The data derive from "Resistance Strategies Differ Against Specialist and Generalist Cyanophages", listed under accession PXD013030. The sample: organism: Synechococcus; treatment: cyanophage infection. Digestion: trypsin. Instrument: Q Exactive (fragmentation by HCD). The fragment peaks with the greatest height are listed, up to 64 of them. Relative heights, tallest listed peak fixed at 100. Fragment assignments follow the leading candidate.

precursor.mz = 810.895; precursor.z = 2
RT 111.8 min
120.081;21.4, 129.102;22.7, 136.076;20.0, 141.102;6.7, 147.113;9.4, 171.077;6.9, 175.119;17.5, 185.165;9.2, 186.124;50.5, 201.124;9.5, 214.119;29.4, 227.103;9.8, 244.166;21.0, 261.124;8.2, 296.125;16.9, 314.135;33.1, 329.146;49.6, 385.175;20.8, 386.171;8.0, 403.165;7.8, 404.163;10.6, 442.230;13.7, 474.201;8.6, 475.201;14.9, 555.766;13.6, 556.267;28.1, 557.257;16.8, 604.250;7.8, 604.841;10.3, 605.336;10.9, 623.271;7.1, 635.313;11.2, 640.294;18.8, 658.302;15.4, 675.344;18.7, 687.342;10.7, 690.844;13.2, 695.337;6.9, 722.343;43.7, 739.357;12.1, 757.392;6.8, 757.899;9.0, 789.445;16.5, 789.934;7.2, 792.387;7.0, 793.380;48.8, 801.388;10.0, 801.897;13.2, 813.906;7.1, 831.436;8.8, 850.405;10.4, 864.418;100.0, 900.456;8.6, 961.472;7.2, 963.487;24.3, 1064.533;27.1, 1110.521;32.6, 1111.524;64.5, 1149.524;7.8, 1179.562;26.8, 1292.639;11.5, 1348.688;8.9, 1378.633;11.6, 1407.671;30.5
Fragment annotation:
175.119 y1 +R
635.313 y6
722.343 y7 +S
793.380 y8 +A
864.418 y9 +A
963.487 y10 +V
1064.533 y11 +T
1179.562 y12 +D
1292.639 y13 +L
1407.671 y14 +D
214.119 b2 +[+57.0215]-GV
329.146 b3 +D
442.230 b4 +L
557.257 b5 +D
658.302 b6 +T
695.337 y14-H2O²⁺
640.294 b6-H2O
739.357 b7-H2O
186.124 a2
801.897 p-H2O²⁺
201.124 internal TV
Ranked matches:
1) [+57.0215]-GVDLDTVAASSTSNAR | more likely than not, 75%
Measured neutral mass: 1619.775 Da